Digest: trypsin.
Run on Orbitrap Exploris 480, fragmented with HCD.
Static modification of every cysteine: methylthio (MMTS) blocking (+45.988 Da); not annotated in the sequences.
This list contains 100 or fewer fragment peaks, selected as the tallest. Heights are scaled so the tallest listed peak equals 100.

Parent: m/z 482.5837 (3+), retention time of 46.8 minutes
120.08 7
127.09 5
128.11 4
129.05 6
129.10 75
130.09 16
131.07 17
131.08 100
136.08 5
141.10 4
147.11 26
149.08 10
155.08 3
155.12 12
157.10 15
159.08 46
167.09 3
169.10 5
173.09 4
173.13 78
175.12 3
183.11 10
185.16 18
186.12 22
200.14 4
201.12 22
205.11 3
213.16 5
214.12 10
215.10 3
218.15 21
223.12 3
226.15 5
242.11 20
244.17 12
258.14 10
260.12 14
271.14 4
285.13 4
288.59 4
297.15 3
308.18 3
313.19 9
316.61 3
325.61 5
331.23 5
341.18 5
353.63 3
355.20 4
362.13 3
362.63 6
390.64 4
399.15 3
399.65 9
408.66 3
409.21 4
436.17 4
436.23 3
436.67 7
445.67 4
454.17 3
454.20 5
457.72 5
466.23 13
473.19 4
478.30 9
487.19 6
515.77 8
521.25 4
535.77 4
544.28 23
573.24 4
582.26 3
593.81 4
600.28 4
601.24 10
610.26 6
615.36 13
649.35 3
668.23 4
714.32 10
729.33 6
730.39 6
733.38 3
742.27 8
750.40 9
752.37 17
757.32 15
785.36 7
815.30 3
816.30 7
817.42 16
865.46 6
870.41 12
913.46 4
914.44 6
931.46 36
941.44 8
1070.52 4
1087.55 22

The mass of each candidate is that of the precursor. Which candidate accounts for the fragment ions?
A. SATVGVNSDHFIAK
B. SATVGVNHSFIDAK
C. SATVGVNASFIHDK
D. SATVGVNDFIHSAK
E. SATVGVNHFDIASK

A, that is, SATVGVNSDHFIAK. Counting the matched b and y ions gives 17 for A, 13 for B, 11 for C, 12 for D and 12 for E.

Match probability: 99%
What each peak is:
- imm. F, 120.08
- y1-H2O, 129.10
- y1-NH3, 130.09
- a2, 131.08
- y1, 147.11
- internal AT-H2O, 155.08
- internal VG, 157.10
- b2, 159.08
- internal AT, 173.09
- internal VN-CO, 186.12
- y2-H2O, 200.14
- y2-NH3, 201.12
- internal VN, 214.12
- y2, 218.15
- b3-H2O, 242.11
- internal TVG, 258.14
- b3, 260.12
- internal GVN, 271.14
- internal HF, 285.13
- y5²⁺, 308.18
- y3, 331.23
- b4-H2O, 341.18
- y7²⁺, 409.21
- internal NSDH, 454.17
- y8-NH3²⁺, 457.72
- y8²⁺, 466.23
- y4, 478.30
- internal SDHF, 487.19
- y9²⁺, 515.77
- y10-NH3²⁺, 535.77
- y10²⁺, 544.28
- y11²⁺, 593.81
- y5, 615.36
- y6, 730.39
- y7, 817.42
- y8-H2O, 913.46
- y8-NH3, 914.44
- y8, 931.46
- y10-NH3, 1070.52
- y10, 1087.55